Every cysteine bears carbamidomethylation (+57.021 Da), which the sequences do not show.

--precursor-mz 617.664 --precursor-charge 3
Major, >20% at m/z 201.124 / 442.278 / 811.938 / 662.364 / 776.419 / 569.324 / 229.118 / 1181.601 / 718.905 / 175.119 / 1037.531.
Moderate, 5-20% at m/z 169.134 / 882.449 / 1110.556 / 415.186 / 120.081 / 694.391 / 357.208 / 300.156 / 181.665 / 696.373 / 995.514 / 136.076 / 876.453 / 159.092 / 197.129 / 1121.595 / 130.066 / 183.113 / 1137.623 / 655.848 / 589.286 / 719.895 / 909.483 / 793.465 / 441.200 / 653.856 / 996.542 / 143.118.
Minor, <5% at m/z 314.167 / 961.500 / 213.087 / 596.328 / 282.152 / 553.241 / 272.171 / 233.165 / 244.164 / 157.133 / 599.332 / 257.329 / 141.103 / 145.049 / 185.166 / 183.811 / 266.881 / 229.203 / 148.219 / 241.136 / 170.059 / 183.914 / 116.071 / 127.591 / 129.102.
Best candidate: DLADIWPVIDRDPAVR - 0.99
Modified residues: none
Chemical formula: C83H131N23O25
Matched intensity: 65%
Protein's organism: Mycobacterium tuberculosis
Stretches of unproven order: D1-L2, P7-D10, R11-D12, P13-V15
Peak assignments:
ion	m/z
Imm-W	159.092
internal-PV-CO	169.134
y1	175.119
internal-PV	197.129
a2	201.124
internal-DP	213.087
b2	229.118
b3	300.156
y6^2	357.208
b4	415.186
y4	442.278
y10^2	569.324
y11-NH3^2	653.856
y11^2	662.364
internal-PVIDRD	696.373
y12^2	718.905
y13^2	776.419
y14^2	811.938

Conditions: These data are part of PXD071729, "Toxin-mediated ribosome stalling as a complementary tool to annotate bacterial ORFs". The sample is from Mycobacterium tuberculosis H37Rv. Digestion enzyme: trypsin. These spectra were measured on Orbitrap Eclipse.